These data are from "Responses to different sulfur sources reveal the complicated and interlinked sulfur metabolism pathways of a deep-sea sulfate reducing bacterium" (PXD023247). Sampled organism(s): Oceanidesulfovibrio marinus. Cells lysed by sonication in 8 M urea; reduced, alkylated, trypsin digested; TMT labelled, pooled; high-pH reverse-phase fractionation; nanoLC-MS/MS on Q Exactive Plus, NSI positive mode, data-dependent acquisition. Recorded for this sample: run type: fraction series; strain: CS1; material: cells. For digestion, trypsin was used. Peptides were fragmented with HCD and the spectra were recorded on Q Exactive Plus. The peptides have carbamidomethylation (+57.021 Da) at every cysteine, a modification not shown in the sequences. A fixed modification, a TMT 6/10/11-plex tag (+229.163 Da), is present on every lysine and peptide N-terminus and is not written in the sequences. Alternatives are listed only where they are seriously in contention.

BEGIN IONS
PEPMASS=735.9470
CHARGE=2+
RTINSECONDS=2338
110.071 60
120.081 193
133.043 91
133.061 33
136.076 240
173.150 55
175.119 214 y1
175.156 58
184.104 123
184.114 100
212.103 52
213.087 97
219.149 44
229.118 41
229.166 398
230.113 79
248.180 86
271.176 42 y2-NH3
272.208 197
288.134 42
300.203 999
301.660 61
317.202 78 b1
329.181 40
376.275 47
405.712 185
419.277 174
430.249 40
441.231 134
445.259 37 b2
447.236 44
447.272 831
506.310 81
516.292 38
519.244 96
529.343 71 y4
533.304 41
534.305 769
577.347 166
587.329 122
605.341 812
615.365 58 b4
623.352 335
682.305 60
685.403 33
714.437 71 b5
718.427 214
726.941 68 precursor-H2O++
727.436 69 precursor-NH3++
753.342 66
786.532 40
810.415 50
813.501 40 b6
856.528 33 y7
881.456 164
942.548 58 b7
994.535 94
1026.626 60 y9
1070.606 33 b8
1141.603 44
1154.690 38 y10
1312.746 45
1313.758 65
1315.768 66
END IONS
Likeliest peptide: SQGIVVEQIIR (confidence 90%)
Mods: only the fixed ones
Calculated mass: 1469.8769 Da
Precursor mass error: +1.8 ppm
Matched intensity: 11%
Bond coverage: 8 of 10
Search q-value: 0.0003
From protein: UvrABC system protein B (uvrB, A0A6P1ZIX3)
Organism: Oceanidesulfovibrio marinus